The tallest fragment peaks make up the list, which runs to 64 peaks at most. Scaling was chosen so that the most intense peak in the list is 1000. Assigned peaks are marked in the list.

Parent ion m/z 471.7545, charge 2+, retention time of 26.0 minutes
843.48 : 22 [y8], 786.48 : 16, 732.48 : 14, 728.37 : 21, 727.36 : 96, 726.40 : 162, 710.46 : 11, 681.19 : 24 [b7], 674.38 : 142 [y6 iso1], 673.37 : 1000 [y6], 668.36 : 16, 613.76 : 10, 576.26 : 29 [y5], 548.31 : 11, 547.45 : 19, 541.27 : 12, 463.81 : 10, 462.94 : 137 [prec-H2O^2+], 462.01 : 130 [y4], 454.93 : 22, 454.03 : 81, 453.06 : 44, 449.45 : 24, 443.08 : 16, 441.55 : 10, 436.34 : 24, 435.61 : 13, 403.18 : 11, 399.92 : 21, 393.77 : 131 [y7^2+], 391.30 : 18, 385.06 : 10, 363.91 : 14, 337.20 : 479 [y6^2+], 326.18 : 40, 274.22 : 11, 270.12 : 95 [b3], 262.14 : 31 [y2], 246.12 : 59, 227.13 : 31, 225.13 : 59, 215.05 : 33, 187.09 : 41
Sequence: VGIPNAESR
Confidence: 0.99
Alternative assignments: n/a
Molecular formula: C39H67N13O14
Monoisotopic mass: 941.4930 Da
Matched intensity: 69%
Bonds covered: 6 of 8
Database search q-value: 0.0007
Source protein: Oligopeptide transport system ATP-binding protein (SAMN02745229_00300, A0A1M5QFY1)
Position in protein: 377-385
Protein's organism: Butyrivibrio fibrisolvens
Neutral mass: 941.494 Da

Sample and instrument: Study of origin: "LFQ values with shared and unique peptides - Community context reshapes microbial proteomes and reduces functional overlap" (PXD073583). Sample conditions: medium: YCFA medium. Proteins were cut into peptides with trypsin. The fragmentation method was CID. Expect fragment mass errors of up to 0.5 m/z.